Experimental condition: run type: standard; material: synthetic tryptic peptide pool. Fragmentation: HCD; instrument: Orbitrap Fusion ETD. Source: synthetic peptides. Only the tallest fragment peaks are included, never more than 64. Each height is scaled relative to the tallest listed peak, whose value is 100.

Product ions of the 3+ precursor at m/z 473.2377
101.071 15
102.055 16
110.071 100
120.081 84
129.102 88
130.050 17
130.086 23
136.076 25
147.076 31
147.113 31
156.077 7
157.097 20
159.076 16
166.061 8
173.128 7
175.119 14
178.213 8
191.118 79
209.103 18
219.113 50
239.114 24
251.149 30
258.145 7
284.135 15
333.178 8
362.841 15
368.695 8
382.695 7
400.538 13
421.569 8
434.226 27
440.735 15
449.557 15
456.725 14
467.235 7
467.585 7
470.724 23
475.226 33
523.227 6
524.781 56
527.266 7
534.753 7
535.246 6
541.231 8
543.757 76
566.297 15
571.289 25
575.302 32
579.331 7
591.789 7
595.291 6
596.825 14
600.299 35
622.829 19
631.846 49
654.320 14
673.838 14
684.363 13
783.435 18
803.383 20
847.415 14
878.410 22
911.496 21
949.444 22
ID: AFIHASHLQEHQ [almost certain]
Calculated mass: 1416.6898 Da; Explained intensity: 53%; Backbone bonds with an ion: 9 of 11; Observed mass: 1416.691 Da; Termini: one end was not made by the enzyme
Assignments: 101.07 = immonium Q; 102.06 = immonium E; 110.07 = immonium H; 120.08 = immonium F; 130.05 = y(1)-NH3; 147.08 = y(1); 159.08 = internal AS; 191.12 = a(2); 209.10 = internal HA; 219.11 = b(2); 251.15 = internal IH; 284.14 = y(2); 362.84 = y(9) 3+; 382.70 = b(7) 2+; 400.54 = y(10) 3+; 449.56 = y(11) 3+; 467.24 = precursor-H2O 3+; 475.23 = y(8) 2+; 523.23 = y(4)-H2O; 534.75 = y(9)-H2O 2+; 535.25 = y(9)-NH3 2+; 541.23 = y(4); 543.76 = y(9) 2+; 591.79 = y(10)-NH3 2+; 600.30 = y(10) 2+; 654.32 = y(5); 673.84 = y(11) 2+; 878.41 = y(7); 949.44 = y(8)